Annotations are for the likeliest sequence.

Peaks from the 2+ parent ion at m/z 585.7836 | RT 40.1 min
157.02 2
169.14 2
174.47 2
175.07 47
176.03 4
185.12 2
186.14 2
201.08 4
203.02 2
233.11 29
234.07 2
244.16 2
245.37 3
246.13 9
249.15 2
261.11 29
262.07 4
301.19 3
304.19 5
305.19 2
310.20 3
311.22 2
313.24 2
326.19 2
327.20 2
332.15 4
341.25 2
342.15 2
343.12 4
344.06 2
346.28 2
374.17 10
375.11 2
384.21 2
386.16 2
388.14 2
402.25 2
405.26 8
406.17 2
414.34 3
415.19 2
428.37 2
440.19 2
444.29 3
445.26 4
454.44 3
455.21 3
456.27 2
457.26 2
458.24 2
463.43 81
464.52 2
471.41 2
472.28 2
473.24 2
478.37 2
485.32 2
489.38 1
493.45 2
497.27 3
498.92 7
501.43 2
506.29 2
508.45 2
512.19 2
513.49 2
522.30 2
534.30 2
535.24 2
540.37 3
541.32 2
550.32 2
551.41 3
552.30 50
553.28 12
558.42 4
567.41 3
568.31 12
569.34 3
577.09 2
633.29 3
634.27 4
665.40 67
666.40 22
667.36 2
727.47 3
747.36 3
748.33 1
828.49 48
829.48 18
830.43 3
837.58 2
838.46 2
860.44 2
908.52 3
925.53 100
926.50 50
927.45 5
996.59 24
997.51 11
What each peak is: 175.07 is b1 or y1 | 246.13 is b2 | 304.19 is y2 | 343.12 is b3 | 405.26 is y3 | 406.17 is y3 isotope | 463.43 is y7(2+) | 552.30 is y4 | 553.28 is y4 isotope | 665.40 is y5 | 666.40 is y5 isotope | 828.49 is y6 | 829.48 is y6 isotope | 908.52 is y7-NH3 | 925.53 is y7 | 926.50 is y7 isotope | 996.59 is y8 | 997.51 is y8 isotope
Putative peptide: (carb)-MAPYIFTER
Probability: 85%
Elemental formula: C53H79N13O15S
Calculated mass: 1169.5539 Da
Precursor error: -1.1 ppm
Explained intensity: 68%
Bond coverage: 7 of 8
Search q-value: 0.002

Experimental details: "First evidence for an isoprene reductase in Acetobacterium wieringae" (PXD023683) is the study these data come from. The sample: organism: enrichment culture (Acetobacterium wieringae and Comamonas sp.); material: cells; medium: H2/bicarbonate minimal medium; treatment: no isoprene; time: 10 days. Digestion was done with trypsin. Instrument: Orbitrap Fusion Lumos (fragmentation by HCD). Fragments were measured at unit resolution, so match them within 0.5 m/z.